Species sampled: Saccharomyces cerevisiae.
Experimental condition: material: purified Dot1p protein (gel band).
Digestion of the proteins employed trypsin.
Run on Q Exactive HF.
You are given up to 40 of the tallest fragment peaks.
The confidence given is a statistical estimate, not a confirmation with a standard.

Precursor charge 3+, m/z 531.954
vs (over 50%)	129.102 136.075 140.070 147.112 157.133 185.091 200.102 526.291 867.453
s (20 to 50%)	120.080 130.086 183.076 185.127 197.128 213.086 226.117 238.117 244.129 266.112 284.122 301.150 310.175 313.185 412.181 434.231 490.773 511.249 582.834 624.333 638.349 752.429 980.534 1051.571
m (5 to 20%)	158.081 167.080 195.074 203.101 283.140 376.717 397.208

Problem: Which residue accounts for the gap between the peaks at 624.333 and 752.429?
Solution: The residue mass of lysine (K) is 128.095, which matches the gap of 128.096.

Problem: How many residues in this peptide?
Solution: A total of 14 residues.

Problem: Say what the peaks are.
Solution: 147.112 = y(1) +K; 310.175 = y(2) +Y; 397.208 = y(3) +S; 511.249 = y(4) +N; 624.333 = y(5) +I; 752.429 = y(6) +K; 376.717 = y(6)++; 867.453 = y(7) +D; 434.231 = y(7)++; 980.534 = y(8) +I; 490.773 = y(8)++; 1051.571 = y(9) +A; 526.291 = y(9)++; 582.834 = y(10)++ +L; 129.102 = y(1)-H2O; 130.086 = y(1)-NH3; 638.349 = y(11)-NH3++; 213.086 = b(2)-H2O; 284.122 = b(3)-H2O; 412.181 = b(4)-H2O; 203.101 = a(2); 157.133 = internal LA-CO; 185.127 = internal LA; 200.102 = internal AQ; 244.129 = internal DK; 283.140 = internal TAQ-H2O; 301.150 = internal TAQ; 313.185 = internal AQL; 136.075 = imm. Y

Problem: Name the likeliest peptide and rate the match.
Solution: ETAQLAIDKINSYK - 0.99

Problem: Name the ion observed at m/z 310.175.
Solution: Peak at m/z 310.175, assigned y(2): the last 2 residues (YK), charge 1+.

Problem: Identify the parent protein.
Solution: ARS-binding factor 1 (ABF1, P14164), residues 576 to 589.

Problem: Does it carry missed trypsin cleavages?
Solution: The enzyme failed to cut after K9, giving a count of 1.